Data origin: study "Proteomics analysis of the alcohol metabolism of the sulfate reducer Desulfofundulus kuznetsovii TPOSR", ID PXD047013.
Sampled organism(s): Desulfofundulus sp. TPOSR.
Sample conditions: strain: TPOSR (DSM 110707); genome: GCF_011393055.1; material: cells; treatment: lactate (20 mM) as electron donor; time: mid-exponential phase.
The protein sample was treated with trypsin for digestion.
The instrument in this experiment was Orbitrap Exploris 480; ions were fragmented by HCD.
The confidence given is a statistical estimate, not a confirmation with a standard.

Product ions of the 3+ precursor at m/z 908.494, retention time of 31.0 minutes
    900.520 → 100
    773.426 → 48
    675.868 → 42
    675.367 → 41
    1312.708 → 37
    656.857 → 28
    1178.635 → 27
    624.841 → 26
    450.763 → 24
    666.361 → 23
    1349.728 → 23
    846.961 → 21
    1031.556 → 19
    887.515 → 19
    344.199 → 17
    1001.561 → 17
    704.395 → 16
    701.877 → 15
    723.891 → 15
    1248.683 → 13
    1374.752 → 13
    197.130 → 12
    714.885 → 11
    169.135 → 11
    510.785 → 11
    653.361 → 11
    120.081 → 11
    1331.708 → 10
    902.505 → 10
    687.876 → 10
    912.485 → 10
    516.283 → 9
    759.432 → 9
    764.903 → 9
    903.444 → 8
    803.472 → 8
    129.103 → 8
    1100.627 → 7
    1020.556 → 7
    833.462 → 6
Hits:
* AGVLHTLRGDVETPVFMPVGTQATVK: 90%
Mods: none
Theoretical neutral mass: 2722.4476 Da
Matched intensity: 81%
Cleavages seen: 9 of 25
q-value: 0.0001
Observed mass: 2722.460 Da
Fragment matches: imm. F at 120.081, y1-18 at 129.103, internal-PV-28 at 169.135, internal-PV at 197.130, internal-PVF at 344.199, y9(2+) at 450.763, b10(2+) at 510.785, y10(2+) at 516.283, b12(2+) at 624.841, b13-18(2+) at 666.361, b13(2+) at 675.367, b13(2+) 13C at 675.868, y13(2+) at 687.876, y7 at 704.395, b14-18(2+) at 714.885, b14(2+) at 723.891, b15-17(2+) at 764.903, b15(2+) at 773.426, y8 at 803.472, b16(2+) at 846.961, b9-18 at 887.515, y9 at 900.520, b17(2+) at 912.485, b10 at 1020.556, y10 at 1031.556, y11 at 1178.635, b12 at 1248.683, b13-18 at 1331.708, b13 at 1349.728, y13 at 1374.752